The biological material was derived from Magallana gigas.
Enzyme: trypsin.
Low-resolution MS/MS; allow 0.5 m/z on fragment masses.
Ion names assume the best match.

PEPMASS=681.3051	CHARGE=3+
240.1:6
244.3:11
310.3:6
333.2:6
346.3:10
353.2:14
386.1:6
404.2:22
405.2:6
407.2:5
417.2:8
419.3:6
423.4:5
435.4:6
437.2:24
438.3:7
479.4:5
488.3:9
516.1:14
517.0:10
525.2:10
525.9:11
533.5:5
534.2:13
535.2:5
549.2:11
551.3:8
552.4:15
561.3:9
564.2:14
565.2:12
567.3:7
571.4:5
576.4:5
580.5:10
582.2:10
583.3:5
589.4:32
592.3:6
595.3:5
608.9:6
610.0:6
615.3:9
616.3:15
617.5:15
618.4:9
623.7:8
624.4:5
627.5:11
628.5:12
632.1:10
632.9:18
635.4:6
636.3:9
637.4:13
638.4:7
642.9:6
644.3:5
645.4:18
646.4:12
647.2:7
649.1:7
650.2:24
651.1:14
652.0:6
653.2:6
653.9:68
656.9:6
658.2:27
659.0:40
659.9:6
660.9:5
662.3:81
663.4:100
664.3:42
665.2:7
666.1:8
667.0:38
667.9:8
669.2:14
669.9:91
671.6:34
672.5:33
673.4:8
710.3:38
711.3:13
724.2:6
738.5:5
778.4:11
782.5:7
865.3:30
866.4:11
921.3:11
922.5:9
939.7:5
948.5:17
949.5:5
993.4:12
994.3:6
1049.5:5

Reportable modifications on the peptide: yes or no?
None.

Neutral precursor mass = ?
2040.893 Da, where the mass equals 3 times (m/z − 1.00728).

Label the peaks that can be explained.
333.2 y(3)
404.2 b(7)++
407.2 b(3)
525.2 b(9)++
549.2 y(5)
561.3 y(10)++
589.4 b(10)++
595.3 b(5)
632.9 b(11)++
650.2 y(6)
667.0 y(12)++
710.3 b(6)
711.3 b(6) isotope
778.4 y(7)
865.3 y(8)
866.4 y(8) isotope
921.3 b(8)
948.5 b(17)++ or y(17)-H2O++
993.4 y(9)
994.3 y(9) isotope
1049.5 b(9)

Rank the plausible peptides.
KYDSTDPNQQSQTSEGEK (very strong, 99%)